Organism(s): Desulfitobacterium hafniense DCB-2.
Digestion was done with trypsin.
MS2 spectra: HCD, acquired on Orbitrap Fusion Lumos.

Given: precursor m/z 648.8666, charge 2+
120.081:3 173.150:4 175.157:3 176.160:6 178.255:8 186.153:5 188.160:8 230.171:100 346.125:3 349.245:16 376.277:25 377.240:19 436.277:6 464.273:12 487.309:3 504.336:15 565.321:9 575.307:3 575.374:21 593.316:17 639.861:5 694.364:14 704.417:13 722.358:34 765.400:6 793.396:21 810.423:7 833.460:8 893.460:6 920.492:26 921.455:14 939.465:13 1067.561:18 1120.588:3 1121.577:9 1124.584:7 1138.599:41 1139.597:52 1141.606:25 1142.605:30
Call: [+229.1629]-FSEEAQK[+229.1629]
Chance of being right: 99%
Mods: a TMT 6/10/11-plex tag on the N-terminus and a TMT 6/10/11-plex tag on K7
Elemental formula: C52[13C]8H95N11[15N]2O18
Mass error: +4.6 ppm
Cleavages seen: 6 of 6
Taxon: Desulfitobacterium hafniense
Order taken from the database: none
Peak labels: 376.277 is y1; 504.336 is y2; 575.374 is y3; 704.417 is y4; 833.460 is y5; 920.492 is y6; 377.240 is b1; 464.273 is b2; 593.316 is b3; 722.358 is b4; 793.396 is b5; 921.455 is b6; 487.309 is y2-NH3; 575.307 is b3-H2O; 349.245 is a1; 436.277 is a2; 565.321 is a3; 694.364 is a4; 765.400 is a5; 893.460 is a6; 639.861 is prec-H2O²⁺; 346.125 is internal-SEE; 120.081 is F immonium; 230.171 is whole tag